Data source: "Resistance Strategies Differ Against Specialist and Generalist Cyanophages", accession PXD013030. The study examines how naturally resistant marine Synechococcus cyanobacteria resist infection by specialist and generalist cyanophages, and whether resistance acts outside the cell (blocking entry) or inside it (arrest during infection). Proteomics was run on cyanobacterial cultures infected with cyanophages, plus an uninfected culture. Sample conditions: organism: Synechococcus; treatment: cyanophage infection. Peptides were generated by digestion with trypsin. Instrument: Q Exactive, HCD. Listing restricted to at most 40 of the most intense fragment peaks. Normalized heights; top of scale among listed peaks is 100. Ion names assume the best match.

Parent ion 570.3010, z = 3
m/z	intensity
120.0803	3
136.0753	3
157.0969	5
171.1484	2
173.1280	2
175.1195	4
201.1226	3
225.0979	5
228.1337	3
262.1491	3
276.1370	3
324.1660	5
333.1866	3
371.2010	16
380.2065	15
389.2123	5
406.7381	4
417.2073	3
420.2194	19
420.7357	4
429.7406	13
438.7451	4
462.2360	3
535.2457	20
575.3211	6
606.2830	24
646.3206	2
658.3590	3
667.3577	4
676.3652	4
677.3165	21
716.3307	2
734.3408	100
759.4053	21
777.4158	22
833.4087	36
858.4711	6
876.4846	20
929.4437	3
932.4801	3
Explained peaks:
157.0969  VG internal
173.1280  TV-28 internal
175.1195  y1
201.1226  TV internal
228.1337  VGA internal
262.1491  y2
276.1370  b2
333.1866  y3
380.2065  b7-18^2
389.2123  b7^2
417.2073  y9^2
420.2194  y4
429.7406  b8-18^2
438.7451  b8^2
462.2360  b4
535.2457  y5
575.3211  b5
606.2830  y6
658.3590  b6-18
676.3652  b6
677.3165  y7
716.3307  y8-18
734.3408  y8
759.4053  b7-18
777.4158  b7
833.4087  y9
858.4711  b8-18
876.4846  b8
932.4801  y10
Best hit: M[+15.9949]KSVITTVVGAADSASR (99%)
Modified residues: oxidation on M1
Molecular formula: C70H125N21O26S
Calculated mass: 1707.8825 Da
Error: -0.8 ppm
Matched intensity: 88%
Bonds covered: 14 of 16
Residues whose order the peaks leave open: M1-K2, S3-V4